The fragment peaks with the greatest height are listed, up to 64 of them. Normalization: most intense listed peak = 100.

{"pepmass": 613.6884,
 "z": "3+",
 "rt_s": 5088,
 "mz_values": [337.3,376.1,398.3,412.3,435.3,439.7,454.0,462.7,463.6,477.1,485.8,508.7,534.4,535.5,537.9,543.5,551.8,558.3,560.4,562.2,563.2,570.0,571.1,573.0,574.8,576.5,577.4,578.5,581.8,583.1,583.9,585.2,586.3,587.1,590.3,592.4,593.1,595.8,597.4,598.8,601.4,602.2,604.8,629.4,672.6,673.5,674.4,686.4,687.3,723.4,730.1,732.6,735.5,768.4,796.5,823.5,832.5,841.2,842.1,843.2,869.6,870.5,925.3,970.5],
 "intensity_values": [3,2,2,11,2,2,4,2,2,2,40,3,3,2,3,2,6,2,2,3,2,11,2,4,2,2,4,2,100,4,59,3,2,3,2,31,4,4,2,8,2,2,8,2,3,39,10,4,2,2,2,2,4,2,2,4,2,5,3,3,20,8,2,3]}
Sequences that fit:
  (+229.16)-SQLQHM(+15.99)PVPSIK(+229.16) (near certain, 98%)
Modified residues: a TMT 6/10/11-plex tag on the N-terminus, oxidation on M6 and a TMT 6/10/11-plex tag on K12
Molecular formula: C76[13C]8H141N19[15N]2O22S
Theoretical neutral mass: 1838.0490 Da
Precursor error: -3.0 ppm
Bonds covered: 7 of 11
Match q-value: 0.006
Organism: Mus musculus
Observed mass: 1838.043 Da
Marked peaks: [(583.9, "b8^2"), (485.8, "b6^2"), (673.5, "y4"), (869.6, "y6"), (412.3, "b5^2"), (674.4, "y4 iso1"), (870.5, "y6 iso1"), (577.4, "y8^2"), (686.4, "b4"), (823.5, "b5"), (534.4, "b7^2"), (970.5, "b6"), (576.5, "y3"), (376.1, "y1")]

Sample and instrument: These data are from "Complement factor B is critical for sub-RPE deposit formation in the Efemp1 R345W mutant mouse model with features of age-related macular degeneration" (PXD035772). Organism: Mus musculus. Digestion enzyme: trypsin. Recorded with CID fragmentation (instrument: Orbitrap Fusion Lumos). MS2 resolution: low (0.5 m/z tolerance).